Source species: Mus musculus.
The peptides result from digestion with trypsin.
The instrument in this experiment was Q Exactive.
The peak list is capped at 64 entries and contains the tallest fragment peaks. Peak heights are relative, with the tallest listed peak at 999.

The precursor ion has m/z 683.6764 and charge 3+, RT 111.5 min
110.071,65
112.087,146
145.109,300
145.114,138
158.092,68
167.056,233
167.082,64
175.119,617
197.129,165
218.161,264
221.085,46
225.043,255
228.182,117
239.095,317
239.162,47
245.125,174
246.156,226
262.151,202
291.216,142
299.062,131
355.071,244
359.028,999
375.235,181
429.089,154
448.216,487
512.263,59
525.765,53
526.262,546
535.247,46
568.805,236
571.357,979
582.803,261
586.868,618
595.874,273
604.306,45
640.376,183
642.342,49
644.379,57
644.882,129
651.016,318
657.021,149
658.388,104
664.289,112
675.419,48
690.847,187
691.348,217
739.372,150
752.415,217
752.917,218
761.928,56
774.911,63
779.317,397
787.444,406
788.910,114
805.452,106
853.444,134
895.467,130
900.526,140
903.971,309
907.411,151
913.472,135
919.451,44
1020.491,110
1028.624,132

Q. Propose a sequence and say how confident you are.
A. [iTRAQ4plex]-TSDSEDK[iTRAQ4plex]LFS[Phospho]PVISR
Probability: 99%

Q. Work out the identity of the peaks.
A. 175.119 (y1+), 262.151 (y2+), 375.235 (y3+), 571.357 (y5+), 246.156 (b1+), 448.216 (b3+), 535.247 (b4+), 664.289 (b5+), 779.317 (b6+), 526.262 (b7++), 582.803 (b8++), 158.092 (y1-NH3+), 245.125 (y2-NH3+), 640.376 (y6-H3PO4+), 787.444 (y7-H3PO4+), 900.526 (y8-H3PO4+), 586.868 (y9-H3PO4++), 644.379 (y10-H3PO4++), 752.415 (y12-H3PO4++), 853.444 (y14-H3PO4++), 690.847 (b10-H3PO4++), 739.372 (b11-H3PO4++), 788.910 (b12-H3PO4++), 218.161 (a1+), 651.016 (precursor-H3PO4+++), 197.129 (int PV), 604.306 (int SEDK[iTRAQ4plex]), 112.087 (immonium R-NH3), 145.109 (tag ion), 691.348 (b10-H3PO4++ isotope), 752.917 (y12-H3PO4++ isotope)

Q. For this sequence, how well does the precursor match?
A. Computed m/z 683.6763, giving +0.1 ppm error.

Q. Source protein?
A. DENN domain-containing protein 4C (Dennd4c, A6H8H2), residues 1212 to 1226.

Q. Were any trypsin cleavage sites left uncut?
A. Uncut after K7; total 1.

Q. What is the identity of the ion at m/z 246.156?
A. m/z 246.156, ion b1+, the first residue (T), charge 1+.